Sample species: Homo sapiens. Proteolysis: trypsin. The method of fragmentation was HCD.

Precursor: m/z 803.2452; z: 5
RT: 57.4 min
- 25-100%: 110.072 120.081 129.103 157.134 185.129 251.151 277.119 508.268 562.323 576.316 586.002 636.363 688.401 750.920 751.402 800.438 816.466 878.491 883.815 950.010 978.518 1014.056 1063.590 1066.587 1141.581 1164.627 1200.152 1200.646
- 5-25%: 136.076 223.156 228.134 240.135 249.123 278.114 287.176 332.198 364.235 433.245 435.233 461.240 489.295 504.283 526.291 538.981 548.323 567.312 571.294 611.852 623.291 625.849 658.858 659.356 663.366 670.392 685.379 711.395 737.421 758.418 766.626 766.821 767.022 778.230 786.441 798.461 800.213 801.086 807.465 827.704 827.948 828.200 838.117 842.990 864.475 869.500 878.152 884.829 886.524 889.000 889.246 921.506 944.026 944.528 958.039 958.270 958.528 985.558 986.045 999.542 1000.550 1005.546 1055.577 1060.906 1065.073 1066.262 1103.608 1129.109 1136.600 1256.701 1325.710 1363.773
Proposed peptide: ALFEKVQPTHVIHLAAMVGGLFRNIKYNLDFWRK, probability 99%
Formula: C189H291N51O44S
Error: +1.9 ppm
Explained intensity: 65%
Taxon: Homo sapiens
Observed mass: 4011.190 Da
Order not shown by the fragments: A1-L2, K5-V6, P8-H10, G19-K26, L29-D30, W32-K34
Explained peaks: 110.072 immonium H, 120.081 immonium F, 129.103 y1-H2O, 136.076 immonium Y, 157.134 a2, 185.129 b2, 223.156 internal IH-CO, 228.134 internal VQ, 249.123 internal FE-CO, 251.151 internal IH, 277.119 internal FE, 278.114 internal YN, 332.198 b3, 364.235 internal IHL, 433.245 a4, 435.233 internal PTHV, 461.240 b4, 489.295 y3, 504.283 internal FEKV, 548.323 internal PTHVI, 562.323 b15+++, 567.312 b10-H2O++, 571.294 y8++, 576.316 b10++, 586.002 b16+++, 625.849 b11++, 636.363 y4, 670.392 b6-H2O, 685.379 internal PTHVIH, 688.401 b6, 750.920 b13++, 798.461 b7-H2O, 800.438 y20+++, 807.465 b14++, 816.466 b7, 842.990 b15++, 864.475 y6, 869.500 b16-H2O++, 878.491 b16++, 883.815 y22+++, 921.506 y23+++, 944.026 b17++, 944.528 b17++ M+1, 978.518 y7, 1005.546 y16-NH3++, 1014.056 y16++, 1063.590 y17++, 1066.262 y27+++, 1129.109 y18++, 1141.581 y8, 1164.627 y19++, 1200.152 y20++, 1200.646 y20++ M+1, 1256.701 y21++, 1363.773 b12